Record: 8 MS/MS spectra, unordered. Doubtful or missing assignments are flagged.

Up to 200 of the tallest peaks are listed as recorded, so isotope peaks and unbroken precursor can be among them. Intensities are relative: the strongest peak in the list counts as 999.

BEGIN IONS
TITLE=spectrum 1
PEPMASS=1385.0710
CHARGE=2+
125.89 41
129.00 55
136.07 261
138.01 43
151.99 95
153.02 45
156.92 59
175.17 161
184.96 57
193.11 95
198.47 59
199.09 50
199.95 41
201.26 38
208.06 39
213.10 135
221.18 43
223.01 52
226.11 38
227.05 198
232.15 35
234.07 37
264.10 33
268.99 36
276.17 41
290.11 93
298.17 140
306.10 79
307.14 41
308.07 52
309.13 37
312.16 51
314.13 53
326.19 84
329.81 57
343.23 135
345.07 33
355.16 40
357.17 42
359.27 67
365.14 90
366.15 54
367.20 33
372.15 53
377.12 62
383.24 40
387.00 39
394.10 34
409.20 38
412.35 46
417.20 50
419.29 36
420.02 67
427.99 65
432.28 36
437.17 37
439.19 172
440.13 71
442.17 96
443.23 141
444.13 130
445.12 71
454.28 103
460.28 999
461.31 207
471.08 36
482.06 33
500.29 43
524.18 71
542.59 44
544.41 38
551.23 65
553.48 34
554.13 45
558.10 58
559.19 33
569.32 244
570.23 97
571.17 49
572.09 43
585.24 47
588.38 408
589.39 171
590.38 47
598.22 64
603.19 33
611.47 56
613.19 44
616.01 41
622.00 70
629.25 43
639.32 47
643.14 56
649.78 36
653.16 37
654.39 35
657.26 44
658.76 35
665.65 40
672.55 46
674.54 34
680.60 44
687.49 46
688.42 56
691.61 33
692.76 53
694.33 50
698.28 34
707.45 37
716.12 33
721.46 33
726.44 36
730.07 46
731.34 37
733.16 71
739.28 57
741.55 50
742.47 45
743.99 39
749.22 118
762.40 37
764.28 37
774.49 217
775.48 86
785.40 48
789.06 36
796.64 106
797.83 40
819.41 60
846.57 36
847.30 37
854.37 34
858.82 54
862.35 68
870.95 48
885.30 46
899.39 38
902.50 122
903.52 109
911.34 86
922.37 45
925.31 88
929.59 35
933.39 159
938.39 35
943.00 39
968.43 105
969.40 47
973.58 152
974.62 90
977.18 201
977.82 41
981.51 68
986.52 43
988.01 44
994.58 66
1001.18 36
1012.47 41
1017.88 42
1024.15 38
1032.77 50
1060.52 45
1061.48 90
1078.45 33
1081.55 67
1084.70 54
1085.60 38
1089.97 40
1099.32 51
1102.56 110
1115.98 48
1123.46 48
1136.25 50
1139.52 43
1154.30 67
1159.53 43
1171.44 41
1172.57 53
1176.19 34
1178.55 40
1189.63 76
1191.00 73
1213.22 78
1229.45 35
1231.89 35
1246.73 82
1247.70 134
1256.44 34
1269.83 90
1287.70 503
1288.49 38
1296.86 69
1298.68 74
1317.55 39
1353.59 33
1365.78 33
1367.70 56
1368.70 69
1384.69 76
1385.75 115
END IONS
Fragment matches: {"175.17": "y1", "276.17": "y2", "460.28": "y4", "588.38": "y5", "687.49": "y6", "774.49": "y7", "902.50": "y8", "973.58": "y9", "1102.56": "y10", "1246.73": "y12", "221.18": "b2", "308.07": "b3", "1247.70": "b23^2", "443.23": "y4-NH3", "290.11": "b3-H2O", "193.11": "a2", "136.07": "Imm-Y", "461.31": "y4 M+1", "589.39": "y5 M+1", "775.48": "y7 M+1", "974.62": "y9 M+1"}
Interpretation: GYSSPEPDIQDS(+79.97)S(+79.97)GSEAQSVKPSTR (outside chance, 30%); alternatively GYSS(+79.97)PEPDIQDS(+79.97)SGSEAQSVKPSTR (outside chance, 30%); alternatively GYSS(+79.97)PEPDIQDSS(+79.97)GSEAQSVKPSTR (outside chance, 15%); alternatively GYSSPEPDIQDS(+79.97)SGS(+79.97)EAQSVKPSTR (outside chance, 5%)
The site of the modification is ambiguous.

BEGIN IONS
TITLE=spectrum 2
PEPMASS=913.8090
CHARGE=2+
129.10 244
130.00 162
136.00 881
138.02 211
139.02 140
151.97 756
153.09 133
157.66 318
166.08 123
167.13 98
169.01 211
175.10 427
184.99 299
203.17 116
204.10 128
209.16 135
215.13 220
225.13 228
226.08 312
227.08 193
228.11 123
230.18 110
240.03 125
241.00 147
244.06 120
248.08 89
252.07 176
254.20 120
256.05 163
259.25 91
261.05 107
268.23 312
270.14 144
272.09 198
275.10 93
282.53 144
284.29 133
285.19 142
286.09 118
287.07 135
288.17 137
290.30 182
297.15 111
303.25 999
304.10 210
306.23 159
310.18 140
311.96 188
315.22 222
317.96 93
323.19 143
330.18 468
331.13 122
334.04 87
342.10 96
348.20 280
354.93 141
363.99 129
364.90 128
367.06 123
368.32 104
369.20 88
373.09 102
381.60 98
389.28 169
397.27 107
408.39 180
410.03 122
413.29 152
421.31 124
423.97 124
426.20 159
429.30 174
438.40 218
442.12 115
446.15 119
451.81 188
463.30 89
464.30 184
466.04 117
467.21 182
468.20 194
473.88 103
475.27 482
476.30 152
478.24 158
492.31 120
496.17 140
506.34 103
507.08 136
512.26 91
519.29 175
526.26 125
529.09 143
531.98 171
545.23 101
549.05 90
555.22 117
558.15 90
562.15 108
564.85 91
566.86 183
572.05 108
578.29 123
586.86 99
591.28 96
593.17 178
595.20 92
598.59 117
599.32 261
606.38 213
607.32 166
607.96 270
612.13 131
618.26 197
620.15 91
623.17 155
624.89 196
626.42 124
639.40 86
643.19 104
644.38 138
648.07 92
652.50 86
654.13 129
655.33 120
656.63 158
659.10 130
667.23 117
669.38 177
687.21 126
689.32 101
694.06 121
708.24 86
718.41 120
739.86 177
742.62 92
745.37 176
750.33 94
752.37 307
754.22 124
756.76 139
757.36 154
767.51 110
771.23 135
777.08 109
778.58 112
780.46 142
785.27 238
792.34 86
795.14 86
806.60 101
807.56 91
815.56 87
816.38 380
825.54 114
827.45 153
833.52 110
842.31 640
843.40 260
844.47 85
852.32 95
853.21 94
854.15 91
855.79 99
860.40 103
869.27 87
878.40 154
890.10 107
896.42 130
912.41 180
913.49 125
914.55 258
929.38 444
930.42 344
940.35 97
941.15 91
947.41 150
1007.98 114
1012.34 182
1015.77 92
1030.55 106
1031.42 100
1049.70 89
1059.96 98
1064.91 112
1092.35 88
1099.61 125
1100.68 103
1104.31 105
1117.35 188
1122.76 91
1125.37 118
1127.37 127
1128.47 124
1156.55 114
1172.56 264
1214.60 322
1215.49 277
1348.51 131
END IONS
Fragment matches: {"175.10": "y1", "303.25": "y2", "475.27": "y4", "757.36": "y6", "215.13": "b2", "330.18": "b3", "869.27": "b8", "860.40": "y9-H3PO4", "947.41": "y10-H3PO4", "496.17": "b5-H2O", "476.30": "y4 M+1"}
Interpretation: VDDSPS(+79.97)TSGGSS(+79.97)DGDQR (outside chance, 20%); alternatively VDDSPST(+79.97)SGGSS(+79.97)DGDQR (outside chance, 15%); alternatively VDDSPS(+79.97)TS(+79.97)GGSSDGDQR (outside chance, 15%); alternatively VDDSPST(+79.97)S(+79.97)GGSSDGDQR (outside chance, 10%)
The site of the modification is ambiguous.

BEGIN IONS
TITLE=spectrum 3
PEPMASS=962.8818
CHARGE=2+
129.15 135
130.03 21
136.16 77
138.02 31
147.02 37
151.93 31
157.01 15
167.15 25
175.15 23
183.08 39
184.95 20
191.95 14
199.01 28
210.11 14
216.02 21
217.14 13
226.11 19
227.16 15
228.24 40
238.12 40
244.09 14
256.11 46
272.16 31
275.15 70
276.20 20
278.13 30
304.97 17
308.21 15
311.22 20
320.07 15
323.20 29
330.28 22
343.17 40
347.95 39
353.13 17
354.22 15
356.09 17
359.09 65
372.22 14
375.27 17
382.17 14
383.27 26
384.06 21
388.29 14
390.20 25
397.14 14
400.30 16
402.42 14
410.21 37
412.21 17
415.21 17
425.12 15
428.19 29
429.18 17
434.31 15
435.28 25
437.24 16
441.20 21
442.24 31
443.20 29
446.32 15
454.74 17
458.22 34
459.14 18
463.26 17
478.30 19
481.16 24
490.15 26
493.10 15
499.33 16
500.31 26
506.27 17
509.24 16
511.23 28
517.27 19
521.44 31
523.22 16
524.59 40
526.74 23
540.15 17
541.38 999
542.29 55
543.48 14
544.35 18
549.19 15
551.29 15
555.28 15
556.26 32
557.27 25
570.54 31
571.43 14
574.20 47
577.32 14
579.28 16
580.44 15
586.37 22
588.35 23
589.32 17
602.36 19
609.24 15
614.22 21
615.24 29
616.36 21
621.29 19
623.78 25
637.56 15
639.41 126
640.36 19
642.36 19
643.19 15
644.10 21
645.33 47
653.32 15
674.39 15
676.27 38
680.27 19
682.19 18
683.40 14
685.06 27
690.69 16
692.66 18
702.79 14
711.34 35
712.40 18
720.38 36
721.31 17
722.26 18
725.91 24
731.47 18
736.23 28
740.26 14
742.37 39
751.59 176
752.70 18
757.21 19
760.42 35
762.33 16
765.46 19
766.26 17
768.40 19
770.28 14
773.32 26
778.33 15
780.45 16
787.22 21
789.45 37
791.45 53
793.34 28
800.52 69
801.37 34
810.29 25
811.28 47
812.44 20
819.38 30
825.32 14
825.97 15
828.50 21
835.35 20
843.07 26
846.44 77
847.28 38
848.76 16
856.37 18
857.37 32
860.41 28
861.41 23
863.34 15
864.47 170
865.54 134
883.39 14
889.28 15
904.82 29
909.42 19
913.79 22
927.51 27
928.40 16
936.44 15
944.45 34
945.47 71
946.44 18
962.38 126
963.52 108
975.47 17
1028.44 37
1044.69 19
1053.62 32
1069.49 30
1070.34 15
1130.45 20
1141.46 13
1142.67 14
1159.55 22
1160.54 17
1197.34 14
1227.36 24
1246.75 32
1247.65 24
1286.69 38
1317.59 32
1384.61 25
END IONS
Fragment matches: no assignments
Interpretation: no confident match

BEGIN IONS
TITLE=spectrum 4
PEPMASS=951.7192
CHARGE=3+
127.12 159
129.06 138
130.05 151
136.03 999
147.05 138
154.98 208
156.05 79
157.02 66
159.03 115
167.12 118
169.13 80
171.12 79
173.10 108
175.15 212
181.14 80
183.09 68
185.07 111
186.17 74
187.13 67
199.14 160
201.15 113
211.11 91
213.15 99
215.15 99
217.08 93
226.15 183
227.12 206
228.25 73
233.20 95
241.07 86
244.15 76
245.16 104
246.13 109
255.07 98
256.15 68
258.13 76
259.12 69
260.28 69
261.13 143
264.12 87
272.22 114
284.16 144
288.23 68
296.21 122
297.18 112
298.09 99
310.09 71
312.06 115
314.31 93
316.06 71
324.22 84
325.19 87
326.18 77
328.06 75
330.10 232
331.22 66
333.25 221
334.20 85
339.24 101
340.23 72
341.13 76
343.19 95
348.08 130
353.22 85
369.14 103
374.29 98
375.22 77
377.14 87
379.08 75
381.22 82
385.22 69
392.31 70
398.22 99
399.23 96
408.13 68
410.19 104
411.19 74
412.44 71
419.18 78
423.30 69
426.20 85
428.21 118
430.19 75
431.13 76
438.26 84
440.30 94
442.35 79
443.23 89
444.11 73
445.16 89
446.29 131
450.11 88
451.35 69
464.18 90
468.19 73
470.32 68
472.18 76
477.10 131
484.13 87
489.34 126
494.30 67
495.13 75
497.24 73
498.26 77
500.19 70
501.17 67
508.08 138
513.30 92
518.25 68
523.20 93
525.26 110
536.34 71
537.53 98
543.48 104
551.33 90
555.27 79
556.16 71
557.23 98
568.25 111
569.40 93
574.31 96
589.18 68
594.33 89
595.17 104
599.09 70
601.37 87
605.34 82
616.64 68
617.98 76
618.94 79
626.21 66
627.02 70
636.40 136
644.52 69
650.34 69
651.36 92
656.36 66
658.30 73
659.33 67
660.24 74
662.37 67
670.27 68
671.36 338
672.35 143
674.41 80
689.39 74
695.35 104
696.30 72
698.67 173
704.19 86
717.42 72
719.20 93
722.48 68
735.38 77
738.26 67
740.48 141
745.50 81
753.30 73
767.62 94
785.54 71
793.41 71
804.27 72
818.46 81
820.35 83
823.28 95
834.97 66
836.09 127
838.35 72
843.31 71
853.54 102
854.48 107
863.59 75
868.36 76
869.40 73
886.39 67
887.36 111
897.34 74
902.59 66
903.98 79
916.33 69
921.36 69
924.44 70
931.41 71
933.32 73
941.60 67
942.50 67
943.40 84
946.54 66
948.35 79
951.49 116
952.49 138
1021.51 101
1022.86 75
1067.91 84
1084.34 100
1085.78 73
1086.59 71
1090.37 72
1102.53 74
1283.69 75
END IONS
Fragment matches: {"175.15": "y1", "246.13": "y2", "333.25": "y3", "446.29": "y4", "574.31": "y5", "671.36": "y6", "838.35": "y7", "381.22": "b4", "438.26": "b5", "525.26": "b6", "740.48": "y7-H3PO4", "820.35": "y7-H2O", "868.36": "b9-H3PO4", "948.35": "b9-H2O", "127.12": "a2", "353.22": "a4", "136.03": "Imm-Y", "672.35": "y6 M+1"}
Interpretation: GPPEGSET(+79.97)MPYIDESPTM(+15.99)S(+79.97)PQLSAR (uncertain, 40%); alternatively GPPEGSETMPYIDES(+79.97)PTM(+15.99)S(+79.97)PQLSAR (outside chance, 20%); alternatively GPPEGS(+79.97)ETMPYIDESPTM(+15.99)S(+79.97)PQLSAR (outside chance, 15%); alternatively GPPEGSETMPY(+79.97)IDESPTM(+15.99)S(+79.97)PQLSAR (outside chance, 10%)
The site of the modification is ambiguous.

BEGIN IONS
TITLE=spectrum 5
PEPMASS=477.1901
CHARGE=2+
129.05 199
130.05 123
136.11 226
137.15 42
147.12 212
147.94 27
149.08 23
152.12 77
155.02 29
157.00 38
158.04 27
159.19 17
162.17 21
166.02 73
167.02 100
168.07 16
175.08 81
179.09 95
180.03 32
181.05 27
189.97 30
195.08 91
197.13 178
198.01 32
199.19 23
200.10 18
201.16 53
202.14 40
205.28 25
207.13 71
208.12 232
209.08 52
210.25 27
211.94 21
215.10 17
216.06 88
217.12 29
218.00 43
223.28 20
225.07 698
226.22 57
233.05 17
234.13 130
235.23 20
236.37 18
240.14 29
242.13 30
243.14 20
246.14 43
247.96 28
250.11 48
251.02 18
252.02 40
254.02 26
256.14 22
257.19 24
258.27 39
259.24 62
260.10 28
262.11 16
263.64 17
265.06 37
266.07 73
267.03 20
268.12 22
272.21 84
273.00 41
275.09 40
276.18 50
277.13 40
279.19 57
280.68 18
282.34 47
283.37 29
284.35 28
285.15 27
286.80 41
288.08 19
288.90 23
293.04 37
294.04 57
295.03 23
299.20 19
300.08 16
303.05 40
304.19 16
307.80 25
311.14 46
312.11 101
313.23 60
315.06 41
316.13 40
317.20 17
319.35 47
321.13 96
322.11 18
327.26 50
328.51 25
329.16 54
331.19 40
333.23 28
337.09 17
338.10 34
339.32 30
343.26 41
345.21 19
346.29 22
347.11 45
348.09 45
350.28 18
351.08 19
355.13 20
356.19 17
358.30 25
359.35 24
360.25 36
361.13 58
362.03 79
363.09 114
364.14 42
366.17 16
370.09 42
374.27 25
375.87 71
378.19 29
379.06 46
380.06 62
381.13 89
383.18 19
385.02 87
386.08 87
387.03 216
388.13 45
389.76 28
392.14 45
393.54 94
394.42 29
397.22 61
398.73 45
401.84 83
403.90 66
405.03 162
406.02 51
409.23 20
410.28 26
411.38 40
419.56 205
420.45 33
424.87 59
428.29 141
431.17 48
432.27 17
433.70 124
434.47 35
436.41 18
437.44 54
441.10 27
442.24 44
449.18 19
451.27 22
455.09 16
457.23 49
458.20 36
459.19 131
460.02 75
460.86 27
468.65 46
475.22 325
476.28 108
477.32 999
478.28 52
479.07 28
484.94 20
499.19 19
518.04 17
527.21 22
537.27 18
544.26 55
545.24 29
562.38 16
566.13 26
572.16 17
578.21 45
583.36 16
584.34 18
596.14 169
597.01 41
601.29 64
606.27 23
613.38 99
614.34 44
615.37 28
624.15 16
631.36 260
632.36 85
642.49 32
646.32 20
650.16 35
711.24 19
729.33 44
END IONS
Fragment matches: {"147.12": "y1", "234.13": "y2", "321.13": "y3", "378.19": "y4", "433.70": "y8^2", "225.07": "b2", "312.11": "b3", "129.05": "y1-H2O", "544.26": "y6-H3PO4", "631.36": "y7-H3PO4", "207.13": "b2-H2O", "294.04": "b3-H2O", "381.13": "b4-H3PO4", "197.13": "a2", "428.29": "parent-H3PO4^2", "632.36": "y7-H3PO4 M+1"}
Interpretation: SHSS(+79.97)PGSSK (probable, 85%); alternatively SHSSPGS(+79.97)SK (outside chance, 5%)
The site of the modification is ambiguous.
Precursor mass error: +0.5 ppm

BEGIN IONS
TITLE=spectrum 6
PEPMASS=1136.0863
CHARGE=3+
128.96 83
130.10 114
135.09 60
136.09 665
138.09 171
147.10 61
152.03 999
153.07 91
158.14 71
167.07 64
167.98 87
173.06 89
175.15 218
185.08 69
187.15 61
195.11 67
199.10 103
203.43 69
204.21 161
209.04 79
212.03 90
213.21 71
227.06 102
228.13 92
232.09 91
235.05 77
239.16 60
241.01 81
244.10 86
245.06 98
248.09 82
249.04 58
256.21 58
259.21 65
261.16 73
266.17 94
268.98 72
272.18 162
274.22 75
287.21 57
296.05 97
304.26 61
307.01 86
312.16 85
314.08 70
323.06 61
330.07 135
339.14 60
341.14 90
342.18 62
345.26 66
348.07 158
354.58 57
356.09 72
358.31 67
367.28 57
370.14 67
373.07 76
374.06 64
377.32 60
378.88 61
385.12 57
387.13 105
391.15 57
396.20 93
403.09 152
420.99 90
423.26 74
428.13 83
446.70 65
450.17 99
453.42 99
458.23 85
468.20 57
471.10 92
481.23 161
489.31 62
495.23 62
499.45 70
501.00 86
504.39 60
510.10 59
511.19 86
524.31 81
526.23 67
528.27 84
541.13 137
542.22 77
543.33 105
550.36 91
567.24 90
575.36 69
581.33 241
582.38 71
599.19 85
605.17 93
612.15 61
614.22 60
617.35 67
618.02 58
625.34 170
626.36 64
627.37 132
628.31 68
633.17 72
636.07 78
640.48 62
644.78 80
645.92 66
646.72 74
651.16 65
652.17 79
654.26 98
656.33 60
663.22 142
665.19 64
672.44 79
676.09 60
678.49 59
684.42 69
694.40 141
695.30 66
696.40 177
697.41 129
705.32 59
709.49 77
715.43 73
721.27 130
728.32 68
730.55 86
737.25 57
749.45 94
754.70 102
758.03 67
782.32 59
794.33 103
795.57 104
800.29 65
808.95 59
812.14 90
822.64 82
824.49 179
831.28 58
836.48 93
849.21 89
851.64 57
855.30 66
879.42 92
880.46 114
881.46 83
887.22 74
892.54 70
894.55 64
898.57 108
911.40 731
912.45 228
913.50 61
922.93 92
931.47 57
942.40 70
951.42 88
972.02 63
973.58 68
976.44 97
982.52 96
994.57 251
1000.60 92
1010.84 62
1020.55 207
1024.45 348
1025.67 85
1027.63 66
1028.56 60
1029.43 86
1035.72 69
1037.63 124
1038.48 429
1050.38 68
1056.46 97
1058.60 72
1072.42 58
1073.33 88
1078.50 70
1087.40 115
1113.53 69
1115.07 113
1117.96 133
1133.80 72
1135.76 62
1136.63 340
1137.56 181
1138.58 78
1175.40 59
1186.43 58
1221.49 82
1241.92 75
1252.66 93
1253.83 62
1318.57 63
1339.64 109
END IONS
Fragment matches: {"175.15": "y1", "304.26": "y2", "581.33": "y4", "696.40": "y5", "824.49": "y6", "911.40": "y7", "1024.45": "y8", "1252.66": "y10", "1339.64": "y11", "1221.49": "y21^2", "261.16": "b2", "481.23": "b4-H3PO4", "136.09": "Imm-Y", "582.38": "y4 M+1", "912.45": "y7 M+1", "1253.83": "y10 M+1"}
Interpretation: MET(+79.97)HKEEDDEDS(+79.97)STASDSDLLSQDNYER (outside chance, 15%); alternatively METHKEEDDEDS(+79.97)STAS(+79.97)DSDLLSQDNYER (outside chance, 10%); alternatively METHKEEDDEDS(+79.97)S(+79.97)TASDSDLLSQDNYER (outside chance, 10%); alternatively METHKEEDDEDSS(+79.97)TAS(+79.97)DSDLLSQDNYER (outside chance, 10%)
The site of the modification is ambiguous.

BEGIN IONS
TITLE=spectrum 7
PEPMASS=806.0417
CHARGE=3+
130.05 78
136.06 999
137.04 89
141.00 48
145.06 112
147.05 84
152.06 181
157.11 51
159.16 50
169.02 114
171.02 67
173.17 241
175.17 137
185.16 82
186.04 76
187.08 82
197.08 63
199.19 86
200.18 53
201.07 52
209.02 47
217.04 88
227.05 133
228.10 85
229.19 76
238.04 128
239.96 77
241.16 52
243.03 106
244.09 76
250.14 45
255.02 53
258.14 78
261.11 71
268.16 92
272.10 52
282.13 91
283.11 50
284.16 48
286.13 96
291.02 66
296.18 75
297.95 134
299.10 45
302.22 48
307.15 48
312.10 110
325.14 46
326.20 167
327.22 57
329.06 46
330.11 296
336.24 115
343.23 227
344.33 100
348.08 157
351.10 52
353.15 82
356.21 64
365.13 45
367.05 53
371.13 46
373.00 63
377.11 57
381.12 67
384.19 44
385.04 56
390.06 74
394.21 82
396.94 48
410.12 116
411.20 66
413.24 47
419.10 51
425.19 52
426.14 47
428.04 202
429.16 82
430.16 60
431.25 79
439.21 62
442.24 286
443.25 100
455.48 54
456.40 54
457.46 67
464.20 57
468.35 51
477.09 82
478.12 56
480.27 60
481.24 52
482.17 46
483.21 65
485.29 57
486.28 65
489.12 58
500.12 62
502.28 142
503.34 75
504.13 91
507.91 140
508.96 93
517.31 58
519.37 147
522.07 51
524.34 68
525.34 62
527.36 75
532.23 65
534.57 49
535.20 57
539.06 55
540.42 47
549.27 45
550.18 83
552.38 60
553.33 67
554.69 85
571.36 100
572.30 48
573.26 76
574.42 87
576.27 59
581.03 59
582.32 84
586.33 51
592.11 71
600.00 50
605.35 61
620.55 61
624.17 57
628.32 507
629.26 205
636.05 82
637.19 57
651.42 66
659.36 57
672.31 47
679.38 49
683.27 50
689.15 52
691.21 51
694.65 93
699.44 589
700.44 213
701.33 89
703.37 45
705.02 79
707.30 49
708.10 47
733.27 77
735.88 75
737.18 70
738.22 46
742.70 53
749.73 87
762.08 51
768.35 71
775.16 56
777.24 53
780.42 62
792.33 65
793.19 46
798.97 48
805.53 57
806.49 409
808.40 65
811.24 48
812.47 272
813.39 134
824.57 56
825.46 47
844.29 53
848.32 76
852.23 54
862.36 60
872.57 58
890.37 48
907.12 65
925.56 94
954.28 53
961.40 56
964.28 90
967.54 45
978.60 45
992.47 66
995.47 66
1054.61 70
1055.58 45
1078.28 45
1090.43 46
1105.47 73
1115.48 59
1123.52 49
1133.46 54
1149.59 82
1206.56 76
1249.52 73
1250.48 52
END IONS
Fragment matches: {"175.17": "y1", "343.23": "y3", "442.24": "y4", "699.44": "y7", "812.47": "y8", "925.56": "y9", "1054.61": "y10", "173.17": "b2", "1249.52": "b12", "326.20": "y3-NH3", "268.16": "b3-H2O", "145.06": "a2", "571.36": "y5 or b6", "628.32": "y6 or b7", "443.25": "y4 M+1", "700.44": "y7 M+1", "813.39": "y8 M+1", "1055.58": "y10 M+1", "1250.48": "b12 M+1"}
Interpretation: TALPTSGS(+79.97)S(+79.97)TGELELLAGEVPAR (outside chance, 20%); alternatively TALPT(+79.97)S(+79.97)GSSTGELELLAGEVPAR (outside chance, 15%); alternatively TALPTSGS(+79.97)ST(+79.97)GELELLAGEVPAR (outside chance, 10%); alternatively TALPTSGSS(+79.97)T(+79.97)GELELLAGEVPAR (outside chance, 10%)
The site of the modification is ambiguous.

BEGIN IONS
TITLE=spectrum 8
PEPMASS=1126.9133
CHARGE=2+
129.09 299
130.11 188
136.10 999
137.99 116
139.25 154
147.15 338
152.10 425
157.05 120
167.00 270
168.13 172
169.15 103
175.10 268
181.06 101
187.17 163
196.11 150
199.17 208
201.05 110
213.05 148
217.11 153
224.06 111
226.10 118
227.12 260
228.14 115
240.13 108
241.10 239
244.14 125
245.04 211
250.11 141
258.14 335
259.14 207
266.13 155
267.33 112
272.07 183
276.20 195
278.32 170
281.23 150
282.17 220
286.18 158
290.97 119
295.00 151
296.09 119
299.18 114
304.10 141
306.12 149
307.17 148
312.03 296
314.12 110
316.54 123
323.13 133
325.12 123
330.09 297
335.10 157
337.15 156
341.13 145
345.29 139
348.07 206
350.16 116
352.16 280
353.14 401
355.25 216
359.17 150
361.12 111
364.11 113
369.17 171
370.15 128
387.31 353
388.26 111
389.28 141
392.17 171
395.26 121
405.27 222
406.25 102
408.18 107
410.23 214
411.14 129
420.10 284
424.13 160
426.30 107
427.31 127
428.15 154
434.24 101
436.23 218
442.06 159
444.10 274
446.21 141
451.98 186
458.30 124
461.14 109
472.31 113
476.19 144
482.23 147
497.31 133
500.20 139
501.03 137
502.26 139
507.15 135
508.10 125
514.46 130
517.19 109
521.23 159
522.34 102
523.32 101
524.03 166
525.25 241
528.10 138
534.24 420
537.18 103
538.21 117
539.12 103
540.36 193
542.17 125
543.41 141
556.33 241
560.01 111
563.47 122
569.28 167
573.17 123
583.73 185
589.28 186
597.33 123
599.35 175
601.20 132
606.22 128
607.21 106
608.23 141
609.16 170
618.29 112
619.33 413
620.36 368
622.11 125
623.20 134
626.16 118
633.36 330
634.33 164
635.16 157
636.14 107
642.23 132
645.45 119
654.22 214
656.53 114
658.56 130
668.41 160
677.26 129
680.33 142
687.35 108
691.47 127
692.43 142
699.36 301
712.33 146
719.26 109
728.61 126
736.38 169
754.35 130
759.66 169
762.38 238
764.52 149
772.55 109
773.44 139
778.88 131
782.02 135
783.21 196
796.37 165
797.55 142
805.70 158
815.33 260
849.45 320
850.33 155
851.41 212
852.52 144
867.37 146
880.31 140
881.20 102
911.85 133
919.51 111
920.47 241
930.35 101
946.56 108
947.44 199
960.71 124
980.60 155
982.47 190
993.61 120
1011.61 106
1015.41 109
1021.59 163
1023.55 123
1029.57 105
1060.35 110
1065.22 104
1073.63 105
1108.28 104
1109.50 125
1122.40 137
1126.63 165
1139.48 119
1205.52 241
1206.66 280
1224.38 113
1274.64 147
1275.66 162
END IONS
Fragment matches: no assignments
Interpretation: none found

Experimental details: Sample from Mus musculus. For these measurements the instrument was Orbitrap Fusion Lumos. Fragment m/z values are accurate only to about 0.5.